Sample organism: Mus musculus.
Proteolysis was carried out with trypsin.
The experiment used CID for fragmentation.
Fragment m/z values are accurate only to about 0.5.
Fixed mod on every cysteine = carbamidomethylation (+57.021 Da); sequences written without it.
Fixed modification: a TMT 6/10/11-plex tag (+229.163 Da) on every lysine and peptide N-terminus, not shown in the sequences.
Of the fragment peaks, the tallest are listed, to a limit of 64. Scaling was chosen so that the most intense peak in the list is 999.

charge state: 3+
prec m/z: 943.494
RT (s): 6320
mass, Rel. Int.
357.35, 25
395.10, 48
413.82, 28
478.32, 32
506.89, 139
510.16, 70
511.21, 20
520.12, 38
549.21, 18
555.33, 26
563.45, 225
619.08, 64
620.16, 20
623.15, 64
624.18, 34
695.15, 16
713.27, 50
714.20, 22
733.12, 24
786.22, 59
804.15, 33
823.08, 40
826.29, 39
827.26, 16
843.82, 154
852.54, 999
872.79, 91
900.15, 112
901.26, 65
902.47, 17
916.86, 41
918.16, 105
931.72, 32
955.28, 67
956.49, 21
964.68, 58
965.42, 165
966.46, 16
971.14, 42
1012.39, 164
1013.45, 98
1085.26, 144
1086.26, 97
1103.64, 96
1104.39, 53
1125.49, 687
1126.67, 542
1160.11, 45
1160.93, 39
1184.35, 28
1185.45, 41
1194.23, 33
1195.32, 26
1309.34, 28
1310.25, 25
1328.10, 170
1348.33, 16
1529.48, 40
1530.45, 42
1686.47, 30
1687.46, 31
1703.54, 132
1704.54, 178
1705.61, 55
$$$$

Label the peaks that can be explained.
ion	m/z
y(15)^2	852.54
b(9)	1125.49
b(9) M+1	1126.67
b(9)^2	563.45
b(23)^2	1328.10
b(17)^2	965.42
b(8)	1012.39
y(15)-NH3^2 or y(15)-H2O^2	843.82
y(9)	1085.26
b(8)^2	506.89
y(15)	1703.54
y(7)	900.15
b(8) M+1	1013.45
y(9) M+1	1086.26
b(19)^2	1103.64
b(15)^2	872.79
y(4)	510.16
b(7)	955.28
y(7) M+1	901.26
y(5)	623.15
y(6)	786.22
b(5)	713.27
y(3)	395.10
b(20)^2	1160.11
y(8)	971.14
b(6)	826.29
y(14)^2	804.15
y(10)	1184.35
b(3)	555.33
b(5) M+1	714.20
y(4) M+1	511.21
b(6) M+1	827.26

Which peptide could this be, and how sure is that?
VLLSAIEGIPGSDYVNANYIDGYR
Est. probability: 99%

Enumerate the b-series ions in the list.
b3, b5, b6, b7, b8, b9, b15, b17, b19, b20 and b23.

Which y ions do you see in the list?
y3, y4, y5, y6, y7, y8, y9, y10, y14 and y15.